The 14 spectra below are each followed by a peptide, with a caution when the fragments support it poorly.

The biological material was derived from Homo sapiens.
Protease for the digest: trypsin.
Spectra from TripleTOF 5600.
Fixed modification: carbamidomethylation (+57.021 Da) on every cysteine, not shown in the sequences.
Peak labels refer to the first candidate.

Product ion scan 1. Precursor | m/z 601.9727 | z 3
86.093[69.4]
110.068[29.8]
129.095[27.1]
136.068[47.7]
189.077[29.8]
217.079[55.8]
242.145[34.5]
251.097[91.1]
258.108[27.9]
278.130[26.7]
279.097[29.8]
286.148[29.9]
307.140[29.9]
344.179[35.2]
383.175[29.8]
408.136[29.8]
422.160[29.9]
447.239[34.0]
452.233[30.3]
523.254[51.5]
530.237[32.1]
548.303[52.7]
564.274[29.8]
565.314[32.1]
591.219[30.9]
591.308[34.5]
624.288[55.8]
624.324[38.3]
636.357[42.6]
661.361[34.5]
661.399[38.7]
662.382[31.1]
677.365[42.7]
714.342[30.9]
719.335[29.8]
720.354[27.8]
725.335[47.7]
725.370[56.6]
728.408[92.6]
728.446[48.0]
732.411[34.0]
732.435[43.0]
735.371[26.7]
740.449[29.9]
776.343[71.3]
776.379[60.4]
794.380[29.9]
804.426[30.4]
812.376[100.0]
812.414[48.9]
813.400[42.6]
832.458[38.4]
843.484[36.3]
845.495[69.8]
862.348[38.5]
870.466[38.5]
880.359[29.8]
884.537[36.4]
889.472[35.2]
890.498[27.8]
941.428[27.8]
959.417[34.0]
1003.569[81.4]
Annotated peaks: y5 at 548.303 | y6 +L at 661.399 | y7 +A at 732.435 | y8 +L at 845.495 | y10 +TG at 1003.569 | b2 +SE at 217.079 | b6 at 591.219 | b10 at 959.417 | y9-H2O at 884.537 | y15-NH3^2+ at 728.408 | b10-H2O at 941.428 | imm L/I at 86.093
Candidate: SEDTTGPITGLALTSVNK [90%]
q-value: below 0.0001

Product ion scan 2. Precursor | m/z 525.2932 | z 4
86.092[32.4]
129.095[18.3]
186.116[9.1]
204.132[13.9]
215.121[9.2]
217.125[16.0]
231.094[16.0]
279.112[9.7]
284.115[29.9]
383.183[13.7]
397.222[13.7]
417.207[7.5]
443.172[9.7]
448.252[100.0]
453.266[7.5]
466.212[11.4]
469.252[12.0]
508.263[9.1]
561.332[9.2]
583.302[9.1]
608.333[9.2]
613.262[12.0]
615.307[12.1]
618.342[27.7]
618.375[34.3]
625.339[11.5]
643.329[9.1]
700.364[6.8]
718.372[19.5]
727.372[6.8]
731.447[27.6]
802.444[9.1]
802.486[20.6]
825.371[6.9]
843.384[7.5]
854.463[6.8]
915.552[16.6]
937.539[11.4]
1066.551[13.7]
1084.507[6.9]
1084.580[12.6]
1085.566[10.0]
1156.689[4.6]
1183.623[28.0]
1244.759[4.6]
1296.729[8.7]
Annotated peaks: y2 +GK at 204.132 | y4 +PF at 448.252 | y5 +L at 561.332 | y7 +LG at 731.447 | y8 +A at 802.486 | y9 +I at 915.552 | b8 at 854.463 | b11 +TEV at 1183.623 | b12 +I at 1296.729 | b9-H2O^2+ at 469.252 | b10-H2O at 1066.551 | b11-H2O^2+ at 583.302
Candidate: KLPGEVTETEVIALGLPFGK [90%]
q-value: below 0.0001

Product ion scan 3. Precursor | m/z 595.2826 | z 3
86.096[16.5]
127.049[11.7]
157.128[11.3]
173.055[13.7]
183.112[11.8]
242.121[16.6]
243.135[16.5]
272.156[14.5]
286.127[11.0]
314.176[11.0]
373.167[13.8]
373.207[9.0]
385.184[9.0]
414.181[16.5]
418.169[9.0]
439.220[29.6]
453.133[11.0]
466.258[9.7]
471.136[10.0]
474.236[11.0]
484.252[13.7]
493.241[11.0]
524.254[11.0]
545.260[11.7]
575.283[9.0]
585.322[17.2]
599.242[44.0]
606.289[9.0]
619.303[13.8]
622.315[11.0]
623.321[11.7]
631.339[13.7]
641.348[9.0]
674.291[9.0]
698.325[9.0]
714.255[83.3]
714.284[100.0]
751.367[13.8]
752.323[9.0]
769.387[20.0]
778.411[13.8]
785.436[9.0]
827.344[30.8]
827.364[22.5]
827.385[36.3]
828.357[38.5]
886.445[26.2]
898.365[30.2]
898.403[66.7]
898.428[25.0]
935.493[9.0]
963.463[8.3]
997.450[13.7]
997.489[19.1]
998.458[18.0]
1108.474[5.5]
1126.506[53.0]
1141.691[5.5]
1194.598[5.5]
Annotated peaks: y3 +YEK at 439.220 | y4 +C at 599.242 | y5 +D at 714.284 | y6 +I at 827.364 | y6^2+ at 414.181 | y7 +A at 898.403 | y8 +V at 997.450 | y9 +E at 1126.506 | b2 +GD at 173.055 | b4 +LS at 373.167 | b6 +TA at 545.260 | b9 +LEV at 886.445 | b8-H2O at 769.387 | internal LSTA at 373.207 | imm L/I at 86.096
Candidate: GDLSTALEVAIDCYEK [99%]
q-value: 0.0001

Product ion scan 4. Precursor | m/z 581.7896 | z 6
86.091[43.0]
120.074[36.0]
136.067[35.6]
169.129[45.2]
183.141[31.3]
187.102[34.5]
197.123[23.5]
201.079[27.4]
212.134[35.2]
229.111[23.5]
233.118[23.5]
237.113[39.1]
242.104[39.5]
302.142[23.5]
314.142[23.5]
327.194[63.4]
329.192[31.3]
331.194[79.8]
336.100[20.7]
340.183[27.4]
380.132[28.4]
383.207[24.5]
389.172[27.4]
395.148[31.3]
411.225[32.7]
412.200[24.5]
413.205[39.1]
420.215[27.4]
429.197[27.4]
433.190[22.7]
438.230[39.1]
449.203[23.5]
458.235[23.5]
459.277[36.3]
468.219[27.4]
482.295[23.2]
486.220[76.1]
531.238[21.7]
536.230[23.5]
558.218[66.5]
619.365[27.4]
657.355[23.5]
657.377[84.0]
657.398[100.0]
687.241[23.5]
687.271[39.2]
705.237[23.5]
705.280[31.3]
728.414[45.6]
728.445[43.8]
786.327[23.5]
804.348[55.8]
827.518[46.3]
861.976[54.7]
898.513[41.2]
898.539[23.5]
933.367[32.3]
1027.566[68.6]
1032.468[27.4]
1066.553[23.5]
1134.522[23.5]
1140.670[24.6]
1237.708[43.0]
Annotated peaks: y3 +PSK at 331.194 | y6 +PTK at 657.398 | y7 +A at 728.445 | y8 +V at 827.518 | y9 +A at 898.539 | y10 +E at 1027.566 | y11 +L at 1140.670 | y12 +P at 1237.708 | y12^2+ at 619.365 | y17^2+ at 861.976 | b6 at 705.280 | b7 +V at 804.348 | b8 +E at 933.367 | b9 +V at 1032.468 | b5-H2O at 558.218 | b6-H2O at 687.271 | b7-H2O at 786.327 | internal PLEA at 411.225
Candidate: EEGPYEVEVTYDGVPVPGSPFPLEAVAPTKPSK [90%]
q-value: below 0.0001

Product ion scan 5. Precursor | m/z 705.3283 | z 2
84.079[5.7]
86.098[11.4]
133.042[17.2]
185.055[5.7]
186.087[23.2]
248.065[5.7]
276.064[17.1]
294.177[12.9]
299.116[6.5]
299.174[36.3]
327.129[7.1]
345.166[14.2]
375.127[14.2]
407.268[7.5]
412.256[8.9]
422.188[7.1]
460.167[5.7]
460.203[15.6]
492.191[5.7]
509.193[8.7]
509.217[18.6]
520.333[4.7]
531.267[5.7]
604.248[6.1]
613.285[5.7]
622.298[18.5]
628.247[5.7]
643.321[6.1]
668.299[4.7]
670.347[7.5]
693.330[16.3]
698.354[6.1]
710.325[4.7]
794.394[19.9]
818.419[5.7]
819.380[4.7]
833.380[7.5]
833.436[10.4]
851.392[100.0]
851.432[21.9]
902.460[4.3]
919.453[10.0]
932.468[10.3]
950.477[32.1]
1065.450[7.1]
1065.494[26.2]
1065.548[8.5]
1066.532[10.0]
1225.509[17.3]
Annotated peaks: y3 +CSR at 422.188 | y4 +S at 509.217 | y5 +I at 622.298 | y6 +A at 693.330 | y7 +T at 794.394 | y8 +G at 851.392 | y9 +V at 950.477 | y10 +D at 1065.494 | y11 +C at 1225.509 | y4-NH3 at 492.191 | y8-H2O at 833.380 | y9-H2O at 932.468 | internal CD at 276.064 | imm L/I at 86.098 | imm C(cam) at 133.042
Candidate: ALCDVGTAISCSR [99%]
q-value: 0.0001

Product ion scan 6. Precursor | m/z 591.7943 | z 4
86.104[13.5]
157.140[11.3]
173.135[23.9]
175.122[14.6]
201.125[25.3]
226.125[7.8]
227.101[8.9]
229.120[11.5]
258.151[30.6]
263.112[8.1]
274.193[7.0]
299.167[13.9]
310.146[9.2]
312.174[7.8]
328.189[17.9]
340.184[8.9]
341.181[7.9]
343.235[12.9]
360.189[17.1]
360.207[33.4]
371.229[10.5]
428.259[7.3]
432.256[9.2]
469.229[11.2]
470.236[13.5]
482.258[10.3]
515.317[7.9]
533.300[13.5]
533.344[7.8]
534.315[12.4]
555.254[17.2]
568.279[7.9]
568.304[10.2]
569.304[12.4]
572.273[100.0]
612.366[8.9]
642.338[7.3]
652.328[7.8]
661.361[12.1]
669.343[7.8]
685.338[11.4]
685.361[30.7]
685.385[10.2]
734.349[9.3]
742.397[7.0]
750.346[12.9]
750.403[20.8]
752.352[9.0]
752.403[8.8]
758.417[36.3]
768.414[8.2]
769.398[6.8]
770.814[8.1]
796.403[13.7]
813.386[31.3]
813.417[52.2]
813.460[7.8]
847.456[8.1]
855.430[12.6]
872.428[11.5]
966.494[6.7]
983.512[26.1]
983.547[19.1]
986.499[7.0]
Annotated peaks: y1 +R at 175.122 | y4 +SAV at 432.256 | y5 +T at 533.300 | y6 +Q at 661.361 | y7 +P at 758.417 | y9 +NN at 986.499 | b5 at 568.304 | b7 +VT at 768.414 | y5-H2O^2+ at 258.151 | y8-NH3 at 855.430 | b7-H2O at 750.403
Candidate: VPEIEVTVEGPNNNNPQTSAVR [90%]
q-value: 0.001

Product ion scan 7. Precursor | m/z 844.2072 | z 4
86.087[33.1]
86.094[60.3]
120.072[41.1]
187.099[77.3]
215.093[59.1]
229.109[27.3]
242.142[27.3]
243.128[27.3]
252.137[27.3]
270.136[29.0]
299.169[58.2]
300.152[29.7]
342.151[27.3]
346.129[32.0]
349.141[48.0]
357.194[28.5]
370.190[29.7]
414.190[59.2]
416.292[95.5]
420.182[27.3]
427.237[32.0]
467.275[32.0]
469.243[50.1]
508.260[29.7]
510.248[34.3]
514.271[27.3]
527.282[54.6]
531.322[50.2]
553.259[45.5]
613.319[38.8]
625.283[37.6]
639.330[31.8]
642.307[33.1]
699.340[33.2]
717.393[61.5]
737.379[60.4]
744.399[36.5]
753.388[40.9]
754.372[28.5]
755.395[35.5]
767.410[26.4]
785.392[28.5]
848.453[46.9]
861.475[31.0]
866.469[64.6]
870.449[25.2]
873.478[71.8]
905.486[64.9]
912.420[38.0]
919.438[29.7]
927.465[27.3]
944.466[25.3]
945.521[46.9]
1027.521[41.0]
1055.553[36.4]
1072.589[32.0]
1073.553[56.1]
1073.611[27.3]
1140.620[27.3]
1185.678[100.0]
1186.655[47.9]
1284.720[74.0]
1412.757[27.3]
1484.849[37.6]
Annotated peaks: y3 +LRK at 416.292 | y4 +D at 531.322 | y6 +AD at 717.393 | y8 +GV at 873.478 | y10 +QA at 1072.589 | y11 +L at 1185.678 | y12 +V at 1284.720 | y18^2+ at 905.486 | b6 at 613.319 | y10-NH3 at 1055.553 | internal NAL at 299.169 | internal GLE at 300.152 | internal PTAAQ at 469.243 | imm L/I at 86.094
Candidate: DVGLEVLDNALLALQGPTAAQVLQAGVADDLRK [90%]
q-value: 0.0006

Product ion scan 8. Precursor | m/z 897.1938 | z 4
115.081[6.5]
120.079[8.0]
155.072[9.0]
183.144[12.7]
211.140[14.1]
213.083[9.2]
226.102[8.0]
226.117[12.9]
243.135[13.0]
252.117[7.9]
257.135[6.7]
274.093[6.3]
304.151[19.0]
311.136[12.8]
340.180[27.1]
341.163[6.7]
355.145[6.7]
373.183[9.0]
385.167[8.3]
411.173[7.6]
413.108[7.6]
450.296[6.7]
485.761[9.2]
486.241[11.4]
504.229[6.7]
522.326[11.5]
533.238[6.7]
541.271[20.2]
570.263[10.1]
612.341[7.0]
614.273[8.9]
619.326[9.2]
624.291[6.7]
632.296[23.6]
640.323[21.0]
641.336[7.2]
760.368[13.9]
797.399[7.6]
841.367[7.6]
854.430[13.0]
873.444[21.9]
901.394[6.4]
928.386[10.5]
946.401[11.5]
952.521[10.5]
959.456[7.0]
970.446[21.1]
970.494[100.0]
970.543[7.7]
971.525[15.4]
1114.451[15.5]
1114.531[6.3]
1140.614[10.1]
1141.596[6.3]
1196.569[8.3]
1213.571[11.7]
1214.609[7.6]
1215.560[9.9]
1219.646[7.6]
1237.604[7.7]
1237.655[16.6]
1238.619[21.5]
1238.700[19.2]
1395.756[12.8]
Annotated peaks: y5 at 632.296 | y6 +Q at 760.368 | y7 +L at 873.444 | y8 +P at 970.494 | y8^2+ at 485.761 | y10 +GL at 1140.614 | y11 +P at 1237.655 | y11^2+ at 619.326 | y13 +GT at 1395.756 | b9 at 946.401 | b12 +PAV at 1213.571 | y4-H2O at 486.241 | y11-H2O at 1219.646 | b9-H2O at 928.386 | imm F at 120.079
Candidate: GDGESQPQFPAVPLEPLPTTEGTPGLPLQQAEER [60%]

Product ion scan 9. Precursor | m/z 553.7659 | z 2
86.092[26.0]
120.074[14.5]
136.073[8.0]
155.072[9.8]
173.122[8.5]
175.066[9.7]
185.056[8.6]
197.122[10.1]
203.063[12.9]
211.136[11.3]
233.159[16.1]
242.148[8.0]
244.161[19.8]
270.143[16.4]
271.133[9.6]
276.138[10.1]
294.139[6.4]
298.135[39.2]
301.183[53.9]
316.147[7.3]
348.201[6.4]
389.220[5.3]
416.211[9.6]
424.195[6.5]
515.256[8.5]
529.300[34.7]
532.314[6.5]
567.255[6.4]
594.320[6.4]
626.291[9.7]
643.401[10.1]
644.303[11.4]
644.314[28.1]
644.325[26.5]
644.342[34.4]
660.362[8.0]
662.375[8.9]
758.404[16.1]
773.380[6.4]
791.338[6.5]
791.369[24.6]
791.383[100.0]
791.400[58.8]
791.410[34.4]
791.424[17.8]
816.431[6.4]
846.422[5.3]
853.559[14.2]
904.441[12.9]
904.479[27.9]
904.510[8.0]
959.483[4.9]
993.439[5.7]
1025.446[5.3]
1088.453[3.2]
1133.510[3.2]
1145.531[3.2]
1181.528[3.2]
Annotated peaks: y2 +PK at 244.161 | y3 +G at 301.183 | y4 +D at 416.211 | y5 +L at 529.300 | y6 +D at 644.325 | y7 +F at 791.400 | y8 +L at 904.479 | b2 +DS at 203.063 | b3 +L at 316.147 | y7-H2O at 773.380 | b2-H2O at 185.056 | b3-H2O at 298.135
Candidate: DSLFDLDGPK [99%]
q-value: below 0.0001

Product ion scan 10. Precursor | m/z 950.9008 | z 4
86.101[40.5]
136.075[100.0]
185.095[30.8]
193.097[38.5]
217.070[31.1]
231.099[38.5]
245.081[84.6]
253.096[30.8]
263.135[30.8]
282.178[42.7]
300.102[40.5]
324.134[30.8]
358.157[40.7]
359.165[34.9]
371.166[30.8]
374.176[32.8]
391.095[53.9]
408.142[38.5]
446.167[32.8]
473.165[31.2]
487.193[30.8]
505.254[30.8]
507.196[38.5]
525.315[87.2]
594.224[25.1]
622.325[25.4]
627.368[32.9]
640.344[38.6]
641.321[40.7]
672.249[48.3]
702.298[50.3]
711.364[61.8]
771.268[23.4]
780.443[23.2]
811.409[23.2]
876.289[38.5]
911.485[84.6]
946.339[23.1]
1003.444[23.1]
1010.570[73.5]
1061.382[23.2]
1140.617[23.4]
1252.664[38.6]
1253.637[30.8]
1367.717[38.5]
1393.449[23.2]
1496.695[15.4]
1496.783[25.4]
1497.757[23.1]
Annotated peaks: y4 at 525.315 | y5 +D at 640.344 | y8 +TVA at 911.485 | y9 +V at 1010.570 | y12 +DLE at 1367.717 | y13 +E at 1496.783 | b3 +DCD at 391.095 | b8 at 876.289 | b13 at 1393.449 | y5-H2O at 622.325 | internal YED at 408.142 | imm Y at 136.075
Candidate: DCDPTTGETDDEGYEDEYVLEDLEVTVADHIQK [90%]
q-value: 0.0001

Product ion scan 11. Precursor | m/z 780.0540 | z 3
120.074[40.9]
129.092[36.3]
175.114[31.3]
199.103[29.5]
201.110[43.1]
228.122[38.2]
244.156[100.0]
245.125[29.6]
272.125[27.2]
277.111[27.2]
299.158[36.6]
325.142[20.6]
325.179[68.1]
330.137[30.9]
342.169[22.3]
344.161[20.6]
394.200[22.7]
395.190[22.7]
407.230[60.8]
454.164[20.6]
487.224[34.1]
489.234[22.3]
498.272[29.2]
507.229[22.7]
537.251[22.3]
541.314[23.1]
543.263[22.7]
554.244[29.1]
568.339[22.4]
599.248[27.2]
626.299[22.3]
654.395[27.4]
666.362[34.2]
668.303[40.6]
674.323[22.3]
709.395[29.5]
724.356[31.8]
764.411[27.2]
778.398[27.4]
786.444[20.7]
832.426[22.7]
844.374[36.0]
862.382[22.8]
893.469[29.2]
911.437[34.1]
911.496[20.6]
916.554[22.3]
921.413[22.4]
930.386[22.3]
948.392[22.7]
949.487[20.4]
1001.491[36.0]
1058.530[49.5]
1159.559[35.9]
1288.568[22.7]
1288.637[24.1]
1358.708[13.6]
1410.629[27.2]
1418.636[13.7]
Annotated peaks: y3 +YPK at 407.230 | y7 at 911.437 | y8 +F at 1058.530 | y9 +T at 1159.559 | b3 +GVD at 272.125 | b7 at 709.395
Candidate: GVDPNLINNLETFFELDYPK [90%]
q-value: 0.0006

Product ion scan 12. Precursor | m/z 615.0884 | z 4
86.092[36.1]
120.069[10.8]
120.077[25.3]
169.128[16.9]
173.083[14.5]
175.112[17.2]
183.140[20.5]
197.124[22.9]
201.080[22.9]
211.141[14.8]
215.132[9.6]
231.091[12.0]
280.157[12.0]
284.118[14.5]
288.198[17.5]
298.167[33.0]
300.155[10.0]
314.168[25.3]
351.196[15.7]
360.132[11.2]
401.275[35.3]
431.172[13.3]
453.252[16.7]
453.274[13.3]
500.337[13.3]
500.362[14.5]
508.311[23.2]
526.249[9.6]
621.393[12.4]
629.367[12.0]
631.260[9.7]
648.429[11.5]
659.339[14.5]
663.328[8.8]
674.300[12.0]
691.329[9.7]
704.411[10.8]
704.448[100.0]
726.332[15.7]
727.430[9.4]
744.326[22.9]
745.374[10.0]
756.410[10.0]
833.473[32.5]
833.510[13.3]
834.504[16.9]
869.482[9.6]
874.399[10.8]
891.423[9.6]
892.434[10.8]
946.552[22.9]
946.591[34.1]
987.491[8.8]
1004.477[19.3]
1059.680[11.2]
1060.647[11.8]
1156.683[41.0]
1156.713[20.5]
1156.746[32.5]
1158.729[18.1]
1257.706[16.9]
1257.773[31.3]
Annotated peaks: y2 +LR at 288.198 | y4 +VI at 500.362 | y6 +GF at 704.448 | y7 +E at 833.473 | y10 +PIL at 1156.713 | y11 +T at 1257.773 | y13^2+ +PV at 727.430 | b3 +AEL at 314.168 | b8 at 891.423 | b9 +L at 1004.477 | b7-H2O at 726.332 | internal LEG at 300.155 | internal ATEE at 431.172 | internal PVTPI at 508.311 | internal PVTPIL at 621.393 | b8 13C at 892.434
Candidate: AELATEEFLPVTPILEGFVILR [90%]
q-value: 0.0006

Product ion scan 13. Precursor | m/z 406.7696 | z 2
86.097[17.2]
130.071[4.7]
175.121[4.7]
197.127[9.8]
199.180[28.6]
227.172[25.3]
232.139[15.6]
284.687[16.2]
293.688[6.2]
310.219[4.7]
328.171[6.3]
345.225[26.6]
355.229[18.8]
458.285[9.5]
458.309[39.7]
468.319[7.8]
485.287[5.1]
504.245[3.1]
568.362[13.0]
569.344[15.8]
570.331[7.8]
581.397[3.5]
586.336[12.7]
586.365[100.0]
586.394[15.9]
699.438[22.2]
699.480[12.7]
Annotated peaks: y1 +R at 175.121 | y2 +G at 232.139 | y3 +L at 345.225 | y4 +L at 458.309 | y5 +Q at 586.365 | y5^2+ at 293.688 | y6 +L at 699.438 | b2 +LL at 227.172 | b3 +Q at 355.229 | b4 +L at 468.319 | b5 +L at 581.397 | y5-NH3 at 569.344 | a2 at 199.180 | imm L/I at 86.097
Candidate: LLQLLGR [50%]; or LIQLLGR [50%]

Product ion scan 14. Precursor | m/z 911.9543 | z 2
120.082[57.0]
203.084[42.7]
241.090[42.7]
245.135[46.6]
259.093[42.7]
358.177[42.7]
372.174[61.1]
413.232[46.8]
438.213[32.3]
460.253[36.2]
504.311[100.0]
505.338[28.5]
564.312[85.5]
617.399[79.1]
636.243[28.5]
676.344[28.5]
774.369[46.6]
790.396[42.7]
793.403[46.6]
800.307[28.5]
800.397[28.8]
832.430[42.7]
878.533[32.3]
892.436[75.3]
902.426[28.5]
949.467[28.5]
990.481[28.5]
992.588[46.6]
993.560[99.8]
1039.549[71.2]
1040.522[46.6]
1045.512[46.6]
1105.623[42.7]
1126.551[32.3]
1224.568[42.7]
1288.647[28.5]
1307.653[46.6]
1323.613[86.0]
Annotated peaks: y4 at 504.311 | y5 +L at 617.399 | y8 +DFI at 992.588 | b2 +EE at 259.093 | imm F at 120.082
Candidate: EENSEEIDFILPFLK [90%]
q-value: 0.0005